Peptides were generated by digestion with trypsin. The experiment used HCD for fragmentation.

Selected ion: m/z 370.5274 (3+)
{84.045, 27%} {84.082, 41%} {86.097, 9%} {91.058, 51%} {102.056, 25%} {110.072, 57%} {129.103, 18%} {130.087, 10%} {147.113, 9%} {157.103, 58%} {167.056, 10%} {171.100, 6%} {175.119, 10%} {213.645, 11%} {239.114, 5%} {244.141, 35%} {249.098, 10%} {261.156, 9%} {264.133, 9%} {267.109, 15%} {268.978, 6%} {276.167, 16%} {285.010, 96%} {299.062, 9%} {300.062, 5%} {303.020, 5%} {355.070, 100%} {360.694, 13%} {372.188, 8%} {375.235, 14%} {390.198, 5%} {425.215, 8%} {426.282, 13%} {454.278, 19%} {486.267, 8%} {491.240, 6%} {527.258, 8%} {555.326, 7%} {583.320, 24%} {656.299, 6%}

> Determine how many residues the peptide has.
9 residues long.

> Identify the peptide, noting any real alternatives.
RSPIEHENK
Confidence: almost certain

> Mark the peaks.
imm(E-H2O) 84.045
imm(K-NH3) 84.082
imm(L/I) 86.097
imm(E) 102.056
imm(H) 110.072
y1-H2O 129.103
y1-NH3 130.087
y1 147.113
b3 2+ 171.100
b2 244.141
y2 261.156
y4 2+ 264.133
b6 2+ 360.694
y3-H2O 372.188
y3 390.198
b7 2+ 425.215
a4 426.282
b4 454.278
y4 527.258
a5 555.326
b5 583.320
y5 656.299

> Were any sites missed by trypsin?
The count is 1, after R1.

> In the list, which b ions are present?
b2, b3, b4, b5, b6 and b7.

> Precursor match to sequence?
The expected m/z is 370.5281, making the error -1.9 ppm.

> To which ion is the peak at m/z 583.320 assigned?
m/z 583.320 represents b5, namely the first 5 residues (RSPIE), charge 1+.